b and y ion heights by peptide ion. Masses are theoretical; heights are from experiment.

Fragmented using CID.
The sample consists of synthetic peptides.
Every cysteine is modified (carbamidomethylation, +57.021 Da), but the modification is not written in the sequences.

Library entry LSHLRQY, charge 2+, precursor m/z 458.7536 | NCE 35
mass=182.081 I=30 label=y1
mass=201.123 I=20 label=b2
mass=310.140 I=10 label=y2
mass=338.182 I=80 label=b3
mass=358.696 I=1000 label=y5++
mass=368.217 I=150 label=b6++
mass=402.212 I=340 label=y6++
mass=451.266 I=40 label=b4
mass=466.241 I=110 label=y3
mass=579.325 I=220 label=y4
mass=607.367 I=50 label=b5
mass=716.384 I=90 label=y5
mass=735.426 I=20 label=b6
mass=803.416 I=30 label=y6

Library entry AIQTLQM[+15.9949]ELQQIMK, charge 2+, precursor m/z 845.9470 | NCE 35
mass=278.153 I=250 label=y2
mass=313.187 I=110 label=b3
mass=391.237 I=240 label=y3
mass=414.235 I=130 label=b4
mass=445.244 I=20 label=y7++
mass=518.762 I=30 label=y8++
mass=519.296 I=520 label=y4
mass=527.319 I=300 label=b5
mass=582.791 I=30 label=y9++
mass=639.333 I=80 label=y10++
mass=647.354 I=600 label=y5
mass=655.377 I=140 label=b6
mass=689.857 I=80 label=y11++
mass=753.886 I=740 label=y12++
mass=760.439 I=310 label=y6
mass=802.413 I=340 label=b7
mass=810.428 I=140 label=y13++
mass=889.481 I=300 label=y7
mass=931.455 I=170 label=b8
mass=1036.517 I=450 label=y8
mass=1044.539 I=430 label=b9
mass=1164.575 I=1000 label=y9
mass=1172.598 I=430 label=b10
mass=1277.659 I=190 label=y10
mass=1300.657 I=280 label=b11
mass=1378.707 I=390 label=y11
mass=1413.741 I=540 label=b12
mass=1506.766 I=20 label=y12
mass=1544.781 I=260 label=b13

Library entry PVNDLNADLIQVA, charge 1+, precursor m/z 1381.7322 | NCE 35
mass=426.198 I=20 label=b4
mass=539.282 I=20 label=b5
mass=653.325 I=50 label=b6
mass=724.362 I=90 label=b7
mass=839.389 I=230 label=b8
mass=843.457 I=10 label=y8
mass=952.473 I=170 label=b9
mass=956.541 I=20 label=y9
mass=1065.557 I=360 label=b10
mass=1185.611 I=20 label=y11
mass=1193.616 I=340 label=b11
mass=1292.684 I=1000 label=b12

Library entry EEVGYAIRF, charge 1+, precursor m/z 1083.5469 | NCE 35
mass=322.187 I=10 label=y2
mass=435.271 I=20 label=y3
mass=506.309 I=20 label=y4
mass=578.246 I=10 label=b5
mass=649.283 I=30 label=b6
mass=669.372 I=30 label=y5
mass=726.393 I=50 label=y6
mass=762.367 I=20 label=b7
mass=825.462 I=1000 label=y7
mass=918.468 I=400 label=b8
mass=954.504 I=410 label=y8

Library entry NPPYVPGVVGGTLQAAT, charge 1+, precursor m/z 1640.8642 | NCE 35
mass=571.287 I=10 label=b5
mass=718.373 I=20 label=y8
mass=817.441 I=20 label=y9
mass=824.430 I=40 label=b8
mass=916.510 I=10 label=y10
mass=923.499 I=120 label=b9
mass=980.520 I=30 label=b10
mass=1037.542 I=10 label=b11
mass=1070.584 I=910 label=y12
mass=1138.589 I=40 label=b12
mass=1169.652 I=110 label=y13
mass=1251.673 I=70 label=b13
mass=1332.716 I=20 label=y14
mass=1379.732 I=120 label=b14
mass=1429.769 I=370 label=y15
mass=1450.769 I=180 label=b15
mass=1521.806 I=330 label=b16
mass=1526.821 I=1000 label=y16

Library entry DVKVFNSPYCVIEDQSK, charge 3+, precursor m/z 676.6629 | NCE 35
mass=215.103 I=10 label=b2
mass=234.145 I=40 label=y2
mass=343.198 I=50 label=b3
mass=360.182 I=90 label=y6++
mass=362.203 I=50 label=y3
mass=395.708 I=20 label=b7++
mass=409.716 I=40 label=y7++
mass=442.266 I=70 label=b4
mass=444.235 I=30 label=b8++
mass=477.230 I=380 label=y4
mass=489.732 I=150 label=y8++
mass=525.766 I=90 label=b9++
mass=571.263 I=20 label=y9++
mass=589.334 I=150 label=b5
mass=605.782 I=150 label=b10++
mass=606.273 I=990 label=y5
mass=619.790 I=460 label=y10++
mass=655.316 I=540 label=b11++
mass=663.306 I=170 label=y11++
mass=703.377 I=370 label=b6
mass=711.858 I=350 label=b12++
mass=719.357 I=1000 label=y6
mass=720.327 I=530 label=y12++
mass=776.379 I=310 label=b13++
mass=790.409 I=180 label=b7
mass=793.861 I=90 label=y13++
mass=818.425 I=460 label=y7
mass=833.893 I=110 label=b14++
mass=843.396 I=160 label=y14++
mass=897.922 I=170 label=b15++
mass=907.443 I=170 label=y15++
mass=941.438 I=190 label=b16++
mass=978.456 I=210 label=y8
mass=1050.526 I=130 label=b9
mass=1141.519 I=40 label=y9
mass=1210.556 I=60 label=b10
mass=1238.572 I=20 label=y10
mass=1309.625 I=70 label=b11

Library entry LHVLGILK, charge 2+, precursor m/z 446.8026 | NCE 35
mass=147.113 I=40 label=y1
mass=251.150 I=700 label=b2
mass=260.197 I=50 label=y2
mass=350.219 I=240 label=b3
mass=373.281 I=10 label=y3
mass=390.261 I=900 label=y7++
mass=430.302 I=120 label=y4
mass=463.303 I=30 label=b4
mass=520.324 I=20 label=b5
mass=543.386 I=270 label=y5
mass=633.408 I=100 label=b6
mass=642.455 I=1000 label=y6
mass=746.492 I=90 label=b7
mass=779.514 I=20 label=y7

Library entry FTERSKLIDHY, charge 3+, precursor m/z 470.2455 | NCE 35
mass=182.081 I=250 label=y1
mass=217.587 I=30 label=y3++
mass=249.123 I=120 label=b2
mass=267.637 I=20 label=b4++
mass=311.153 I=20 label=b5++
mass=319.140 I=170 label=y2
mass=330.671 I=120 label=y5++
mass=375.201 I=190 label=b6++
mass=378.166 I=20 label=b3
mass=394.719 I=60 label=y6++
mass=431.743 I=420 label=b7++
mass=434.167 I=190 label=y3
mass=438.235 I=40 label=y7++
mass=488.285 I=50 label=b8++
mass=516.285 I=280 label=y8++
mass=534.267 I=80 label=b4
mass=545.798 I=130 label=b9++
mass=547.251 I=350 label=y4
mass=580.807 I=650 label=y9++
mass=614.328 I=1000 label=b10++
mass=621.299 I=30 label=b5
mass=631.330 I=820 label=y10++
mass=660.335 I=320 label=y5
mass=749.394 I=190 label=b6
mass=1090.589 I=20 label=b9

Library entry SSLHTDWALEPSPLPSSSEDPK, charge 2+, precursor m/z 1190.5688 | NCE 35
mass=425.214 I=10 label=b4
mass=526.262 I=20 label=b5
mass=641.289 I=90 label=b6
mass=662.299 I=20 label=y6
mass=816.407 I=10 label=b15++
mass=827.368 I=80 label=b7
mass=846.384 I=220 label=y8
mass=870.428 I=20 label=y16++
mass=898.405 I=170 label=b8
mass=959.468 I=20 label=y9
mass=1011.489 I=300 label=b9
mass=1046.995 I=70 label=y19++
mass=1056.521 I=120 label=y10
mass=1068.990 I=50 label=b20++
mass=1103.537 I=30 label=y20++
mass=1117.516 I=10 label=b21++
mass=1140.532 I=1000 label=b10
mass=1143.553 I=60 label=y11
mass=1147.053 I=50 label=y21++
mass=1237.585 I=20 label=b11
mass=1240.606 I=940 label=y12
mass=1324.617 I=50 label=b12
mass=1369.648 I=170 label=y13
mass=1482.732 I=120 label=y14
mass=1534.754 I=160 label=b14
mass=1553.769 I=100 label=y15
mass=1718.838 I=10 label=b16
mass=1739.849 I=70 label=y16
mass=1854.876 I=10 label=y17
mass=1955.923 I=20 label=y18